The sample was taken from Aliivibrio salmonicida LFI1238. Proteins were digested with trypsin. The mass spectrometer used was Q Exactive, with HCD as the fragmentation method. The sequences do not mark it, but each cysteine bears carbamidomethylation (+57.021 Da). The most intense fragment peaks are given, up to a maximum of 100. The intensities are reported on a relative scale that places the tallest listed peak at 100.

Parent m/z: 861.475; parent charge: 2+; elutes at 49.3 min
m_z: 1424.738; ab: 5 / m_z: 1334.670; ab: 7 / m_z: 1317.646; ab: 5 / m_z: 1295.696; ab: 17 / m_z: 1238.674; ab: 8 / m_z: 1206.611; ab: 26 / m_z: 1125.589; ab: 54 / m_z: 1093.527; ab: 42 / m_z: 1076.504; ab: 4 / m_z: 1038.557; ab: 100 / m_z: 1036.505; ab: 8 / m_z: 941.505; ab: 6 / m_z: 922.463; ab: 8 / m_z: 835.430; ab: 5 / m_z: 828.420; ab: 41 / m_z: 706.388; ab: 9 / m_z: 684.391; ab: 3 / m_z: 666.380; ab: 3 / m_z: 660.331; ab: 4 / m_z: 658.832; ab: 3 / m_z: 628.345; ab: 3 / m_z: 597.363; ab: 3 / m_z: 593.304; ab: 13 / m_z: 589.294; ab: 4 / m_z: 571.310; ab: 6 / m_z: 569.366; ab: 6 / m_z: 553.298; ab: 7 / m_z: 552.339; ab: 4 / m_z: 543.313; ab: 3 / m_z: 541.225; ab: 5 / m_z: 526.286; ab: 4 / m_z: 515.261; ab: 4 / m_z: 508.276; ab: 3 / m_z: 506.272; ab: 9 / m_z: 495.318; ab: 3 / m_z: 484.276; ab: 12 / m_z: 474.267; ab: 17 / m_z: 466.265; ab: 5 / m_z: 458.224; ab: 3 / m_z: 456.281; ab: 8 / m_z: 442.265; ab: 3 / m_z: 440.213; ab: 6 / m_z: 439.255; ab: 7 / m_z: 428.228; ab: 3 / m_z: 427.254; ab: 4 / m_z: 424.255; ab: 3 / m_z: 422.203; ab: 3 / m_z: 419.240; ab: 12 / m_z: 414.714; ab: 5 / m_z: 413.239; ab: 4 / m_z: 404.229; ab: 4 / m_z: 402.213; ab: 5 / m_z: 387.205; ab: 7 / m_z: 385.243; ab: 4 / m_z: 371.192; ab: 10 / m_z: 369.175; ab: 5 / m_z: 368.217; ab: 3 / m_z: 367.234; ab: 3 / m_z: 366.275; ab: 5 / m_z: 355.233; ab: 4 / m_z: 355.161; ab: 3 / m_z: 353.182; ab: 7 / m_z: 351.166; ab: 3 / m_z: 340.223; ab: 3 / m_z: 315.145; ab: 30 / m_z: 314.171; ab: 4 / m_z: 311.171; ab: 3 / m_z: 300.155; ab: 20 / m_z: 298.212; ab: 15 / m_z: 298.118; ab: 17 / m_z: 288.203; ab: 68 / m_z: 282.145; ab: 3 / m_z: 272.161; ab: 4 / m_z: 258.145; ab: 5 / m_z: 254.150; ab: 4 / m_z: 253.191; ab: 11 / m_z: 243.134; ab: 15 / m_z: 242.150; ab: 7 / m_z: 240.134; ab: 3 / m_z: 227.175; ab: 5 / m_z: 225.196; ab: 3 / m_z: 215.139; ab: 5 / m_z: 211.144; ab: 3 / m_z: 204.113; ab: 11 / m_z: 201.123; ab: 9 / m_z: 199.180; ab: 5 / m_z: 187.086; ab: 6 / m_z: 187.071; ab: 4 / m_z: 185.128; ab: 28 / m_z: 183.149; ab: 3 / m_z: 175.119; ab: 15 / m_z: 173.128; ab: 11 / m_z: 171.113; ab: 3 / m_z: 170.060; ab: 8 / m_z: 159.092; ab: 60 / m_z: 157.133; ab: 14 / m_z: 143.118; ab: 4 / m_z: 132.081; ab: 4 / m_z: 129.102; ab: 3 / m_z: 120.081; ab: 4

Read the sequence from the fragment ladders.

Taking the precursor at m/z 861.475 with its charge of 2+, we get a neutral mass of 1720.935 Da.

Stepping through the y ions from the C-terminus, beginning from water plus a proton (19.018):
y1 175.119: +156.101 = R
y2 288.203: +113.084 = L/I
y ion 474.267: +186.064 = tentatively W, or A + D, or E + G, order unknown
y ion 589.294: +115.027 = D
y ion 660.331: +71.037 = A
y ion 828.420: +168.089 = tentatively A + P, order unknown
y ion 941.505: +113.085 = L/I
y ion 1038.557: +97.052 = P
y ion 1125.589: +87.032 = S
y ion 1238.674: +113.085 = L/I
y ion 1295.696: +57.022 = G
y ion 1424.738: +129.042 = E
Remainder from the last y ion to MH+: 297.20 = residues left unassigned

b series, N-terminal residue first, counted from a proton (1.007):
b2 185.128: +184.121 = tentatively A + L/I, order unknown
b3 298.212: +113.084 = L/I
b4 427.254: +129.042 = E
b5 484.276: +57.022 = G
b6 597.363: +113.087 = L/I
b7 684.391: +87.028 = S

Reading, N- to C-terminus: <gap 184.121>LEGLSPL<gap 168.089>AD<gap 186.064>LR (unresolved stretches are given as masses). Any L could be I.

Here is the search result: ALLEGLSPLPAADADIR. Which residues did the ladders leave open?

The gap of 184.121 is AL, calculated 184.121.
The gap of 168.089 is PA, calculated 168.090.
The gap of 186.064 is AD, calculated 186.064.
Its calculated mass is 1720.936 Da, and the precursor gives 1720.935.

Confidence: secure
Assignments: 143.12 [internal GL-CO], 157.13 [a2], 171.11 [internal GL], 175.12 [y1], 183.15 [internal PL-CO], 185.13 [b2], 187.07 [internal EG], 199.18 [internal LL-CO], 211.14 [internal PL], 215.14 [internal LE-CO], 227.18 [internal LL], 240.13 [internal PAA], 243.13 [internal LE], 258.15 [internal GLS], 282.15 [internal LEG-H2O], 288.20 [y2], 298.21 [b3], 300.16 [internal LEG], 355.16 [internal PAAD], 413.24 [internal LLEG], 414.71 [y8++], 427.25 [b4], 456.28 [a5], 466.27 [b5-H2O], 474.27 [y4], 484.28 [b5], 541.23 [internal PAADAD], 569.37 [a6], 589.29 [y5], 597.36 [b6], 660.33 [y6], 666.38 [b7-H2O], 684.39 [b7], 828.42 [y8], 941.51 [y9], 1038.56 [y10], 1125.59 [y11], 1238.67 [y12], 1295.70 [y13], 1424.74 [y14]
Apparently also in the isolation window: SLWQLGNSEISSPFR/2 at m/z 860.94, with 201.12 [b2], 387.21 [b3], 419.24 [y3], 506.27 [y4], 515.26 [b4], 593.30 [y5], 628.35 [b5], 706.39 [y6], 835.43 [y7], 922.46 [y8], 1036.51 [y9], 1093.53 [y10], 1206.61 [y11], 1334.67 [y12]